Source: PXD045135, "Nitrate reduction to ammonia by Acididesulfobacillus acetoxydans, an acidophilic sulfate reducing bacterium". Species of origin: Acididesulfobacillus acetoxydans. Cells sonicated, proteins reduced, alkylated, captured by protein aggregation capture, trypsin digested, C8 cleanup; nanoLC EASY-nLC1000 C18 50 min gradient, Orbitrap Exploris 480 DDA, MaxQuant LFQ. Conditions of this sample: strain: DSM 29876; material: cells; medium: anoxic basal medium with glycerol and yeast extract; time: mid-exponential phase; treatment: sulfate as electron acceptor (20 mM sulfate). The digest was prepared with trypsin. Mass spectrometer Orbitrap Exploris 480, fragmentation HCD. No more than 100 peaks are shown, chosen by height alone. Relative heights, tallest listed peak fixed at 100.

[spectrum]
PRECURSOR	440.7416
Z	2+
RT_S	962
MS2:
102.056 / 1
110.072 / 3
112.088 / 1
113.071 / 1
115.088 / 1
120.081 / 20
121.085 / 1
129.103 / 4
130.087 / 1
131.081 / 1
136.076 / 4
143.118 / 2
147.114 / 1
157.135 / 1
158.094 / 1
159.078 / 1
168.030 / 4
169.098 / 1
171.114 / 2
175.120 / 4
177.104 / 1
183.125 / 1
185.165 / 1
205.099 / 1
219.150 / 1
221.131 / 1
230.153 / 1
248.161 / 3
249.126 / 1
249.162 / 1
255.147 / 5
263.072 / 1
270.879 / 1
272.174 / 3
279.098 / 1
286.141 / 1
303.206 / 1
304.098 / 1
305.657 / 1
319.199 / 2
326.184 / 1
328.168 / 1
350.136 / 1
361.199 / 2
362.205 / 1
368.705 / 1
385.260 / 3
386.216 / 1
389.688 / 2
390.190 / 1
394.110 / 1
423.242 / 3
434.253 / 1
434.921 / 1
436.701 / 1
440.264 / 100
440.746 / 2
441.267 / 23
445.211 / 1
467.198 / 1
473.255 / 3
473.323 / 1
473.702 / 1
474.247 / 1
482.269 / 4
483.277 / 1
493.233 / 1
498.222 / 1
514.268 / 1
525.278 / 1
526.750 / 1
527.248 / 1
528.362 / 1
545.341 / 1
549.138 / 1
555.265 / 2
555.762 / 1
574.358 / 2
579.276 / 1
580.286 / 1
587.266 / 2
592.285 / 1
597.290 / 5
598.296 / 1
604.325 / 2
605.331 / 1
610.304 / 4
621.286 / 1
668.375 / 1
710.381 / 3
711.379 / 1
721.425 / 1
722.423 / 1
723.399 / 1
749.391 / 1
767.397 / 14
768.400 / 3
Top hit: LGIDYATK
Probability correct: 90%
Chemical formula: C40H65N9O13
Calculated mass: 879.4702 Da
Precursor mass error: -1.7 ppm
Explained intensity: 19%
Bond coverage: 7 of 7
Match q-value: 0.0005
Source protein: Branched-chain amino acid ABC transporter, branched chain amino acid-binding protein (DEACI_0032, A0A8S0X2Q5)
Residues: 69-76
Neutral mass: 879.469 Da
Ions assigned: 129.103: y(1)-H2O, 130.087: y(1)-NH3, 136.076: imm. Y, 143.118: a(2), 147.114: y(1), 171.114: b(2), 230.153: y(2)-H2O, 248.161: y(2), 286.141: internal GID, 319.199: y(3), 350.136: internal DYA, 440.746: p^2, 482.269: y(4), 579.276: y(5)-H2O, 597.290: y(5), 598.296: y(5) 13C, 710.381: y(6), 711.379: y(6) 13C, 749.391: y(7)-H2O, 767.397: y(7), 768.400: y(7) 13C